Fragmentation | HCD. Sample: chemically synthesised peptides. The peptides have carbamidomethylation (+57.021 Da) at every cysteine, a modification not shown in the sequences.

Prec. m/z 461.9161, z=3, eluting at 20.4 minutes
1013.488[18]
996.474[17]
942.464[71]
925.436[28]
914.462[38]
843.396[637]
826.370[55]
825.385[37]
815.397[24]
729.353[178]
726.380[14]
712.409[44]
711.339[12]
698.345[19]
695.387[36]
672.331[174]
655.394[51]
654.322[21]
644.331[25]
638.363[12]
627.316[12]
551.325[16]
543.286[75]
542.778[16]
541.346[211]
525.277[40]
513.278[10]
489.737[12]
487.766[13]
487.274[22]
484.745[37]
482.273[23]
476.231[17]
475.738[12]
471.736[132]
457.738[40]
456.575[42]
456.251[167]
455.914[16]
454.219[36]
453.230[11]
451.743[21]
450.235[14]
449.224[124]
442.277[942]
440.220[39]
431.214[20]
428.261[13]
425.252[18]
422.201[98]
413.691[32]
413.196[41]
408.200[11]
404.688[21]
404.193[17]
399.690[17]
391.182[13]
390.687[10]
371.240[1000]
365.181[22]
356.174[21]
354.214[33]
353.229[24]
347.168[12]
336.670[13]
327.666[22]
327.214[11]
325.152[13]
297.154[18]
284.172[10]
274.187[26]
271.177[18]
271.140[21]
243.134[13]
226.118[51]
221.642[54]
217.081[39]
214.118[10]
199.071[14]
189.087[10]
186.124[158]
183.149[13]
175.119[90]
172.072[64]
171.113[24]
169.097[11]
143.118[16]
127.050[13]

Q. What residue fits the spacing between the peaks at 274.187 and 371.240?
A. With a residue mass of 97.053, proline (P) matches the gap of 97.053.

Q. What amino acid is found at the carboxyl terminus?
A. Arginine, R.

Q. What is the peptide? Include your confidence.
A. GRLESEGNVAPVR
Chance of being right: 99%

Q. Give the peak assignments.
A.
ion	m/z
y3+	371.240
y4+	442.277
b8+	843.396
y5+	541.346
b7+	729.353
b6+	672.331
y3++	186.124
b9++	471.736
b8++	422.201
y1+	175.119
b5+	543.286
b9+	942.464
GN internal	172.072
b8-NH3+	826.370
y4++	221.642
y6+	655.394
y7+	712.409
b8-H2O++	413.196
b5-H2O+	525.277
ES internal	217.081
b8-H2O+	825.385
y7-NH3+	695.387
y3-NH3+	354.214
b8-NH3++	413.691
b9-NH3+	925.436
y2+	274.187
VA internal	171.113
a8+	815.397
y3-H2O+	353.229
b7++	365.181
b6-H2O++	327.666
b7-H2O++	356.174
GNV internal	271.140
b6-H2O+	654.322
y4-NH3+	425.252
y5++	271.177
b10-NH3+	996.474
prec-H2O+++	455.914
VA-CO internal	143.118
ES-H2O internal	199.071
b6++	336.670
LE internal	243.134
b7-H2O+	711.339
y6-NH3+	638.363
b3+	327.214
AP internal	169.097
ES-CO internal	189.087
NV internal	214.118